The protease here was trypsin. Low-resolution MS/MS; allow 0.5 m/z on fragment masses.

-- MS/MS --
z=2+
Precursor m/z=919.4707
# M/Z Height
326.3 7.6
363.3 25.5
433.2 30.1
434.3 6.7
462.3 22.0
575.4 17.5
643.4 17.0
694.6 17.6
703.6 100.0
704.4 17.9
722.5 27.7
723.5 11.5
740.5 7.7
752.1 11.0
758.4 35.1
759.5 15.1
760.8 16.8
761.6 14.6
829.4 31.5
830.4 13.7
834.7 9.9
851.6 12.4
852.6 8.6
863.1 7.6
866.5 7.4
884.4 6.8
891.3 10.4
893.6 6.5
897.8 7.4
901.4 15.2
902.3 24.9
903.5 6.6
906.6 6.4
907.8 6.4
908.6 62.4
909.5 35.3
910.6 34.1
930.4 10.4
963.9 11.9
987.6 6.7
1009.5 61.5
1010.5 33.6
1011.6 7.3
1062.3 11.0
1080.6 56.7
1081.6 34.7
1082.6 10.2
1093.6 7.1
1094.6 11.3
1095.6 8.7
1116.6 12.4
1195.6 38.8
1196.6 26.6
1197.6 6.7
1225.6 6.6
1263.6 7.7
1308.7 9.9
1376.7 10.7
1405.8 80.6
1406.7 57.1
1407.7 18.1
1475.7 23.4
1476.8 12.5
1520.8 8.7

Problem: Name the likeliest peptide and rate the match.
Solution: LGFDPLDATGEFIVSTR (99%)

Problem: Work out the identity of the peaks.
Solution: y3 363.3; b4 433.2; b4 13C 434.3; y4 462.3; y5 575.4; b6 643.4; y13-H2O²⁺ 694.6; y13²⁺ 703.6; y6 722.5; y6 13C 723.5; b7-H2O 740.5; y14-H2O²⁺ 752.1; b7 758.4; b7 13C 759.5; b8 829.4; b8 13C 830.4; y15²⁺ 834.7; y7 851.6; y7 13C 852.6; y16²⁺ 863.1; y8 908.6; y8 13C 909.5; b9 930.4; b10 987.6; y9 1009.5; y9 13C 1010.5; y10 1080.6; y10 13C 1081.6; b11 1116.6; y11 1195.6; y11 13C 1196.6; b12 1263.6; y12 1308.7; b13 1376.7; y13 1405.8; y13 13C 1406.7; b14 1475.7; b14 13C 1476.8; y14 1520.8

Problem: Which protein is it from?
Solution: Arginine kinase (A0A8W8JJL1), residues 126 to 142; the same sequence is also encoded elsewhere (other genes: 6).

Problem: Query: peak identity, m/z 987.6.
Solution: m/z 987.6 represents b10, namely the first 10 residues (LGFDPLDATG), charge 1+.

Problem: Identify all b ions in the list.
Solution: b4, b6, b7, b8, b9, b10, b11, b12, b13 and b14.